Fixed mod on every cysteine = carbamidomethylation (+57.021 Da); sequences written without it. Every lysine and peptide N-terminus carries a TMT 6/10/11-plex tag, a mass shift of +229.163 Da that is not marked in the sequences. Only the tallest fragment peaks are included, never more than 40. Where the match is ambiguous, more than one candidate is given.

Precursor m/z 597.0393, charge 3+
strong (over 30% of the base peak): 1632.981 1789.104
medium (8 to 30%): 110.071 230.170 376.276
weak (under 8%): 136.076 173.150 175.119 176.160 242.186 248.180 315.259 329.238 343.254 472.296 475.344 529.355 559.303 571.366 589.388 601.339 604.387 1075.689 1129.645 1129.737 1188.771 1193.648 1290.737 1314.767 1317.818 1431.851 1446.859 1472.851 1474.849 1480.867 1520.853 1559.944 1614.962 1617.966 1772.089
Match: IEELNKEVK
Confidence in the match: very strong
Modifications: only the fixed ones
Molecular formula: C72[13C]12H144N15[15N]3O23
Precursor error: -0.3 ppm
Matched intensity: 56%
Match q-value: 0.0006
Protein: Coiled-coil domain-containing protein 186 (CCDC186, Q7Z3E2)
Organism: Homo sapiens
Measured neutral mass: 1788.096 Da
Stretches of unproven order: N5-K6
Peak annotations:
230.170	cleaved tag
315.259	a1
343.254	b1
376.276	y1
472.296	b2
475.344	y2
601.339	b3
604.387	y3
1075.689	y5
1188.771	y6
1314.767	b7
1317.818	y7
1446.859	y8
1789.104	prec

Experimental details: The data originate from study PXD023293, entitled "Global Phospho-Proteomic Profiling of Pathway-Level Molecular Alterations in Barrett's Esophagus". Organism: Homo sapiens. Sample conditions: material: esophageal biopsy; multiplexed: Barrett's esophagus, paired adjacent normal and non-Barrett's control biopsies. Digested with trypsin. MS/MS acquired on Q Exactive HF-X. Fragments with a clear isotope pattern were recalculated as singly charged ions.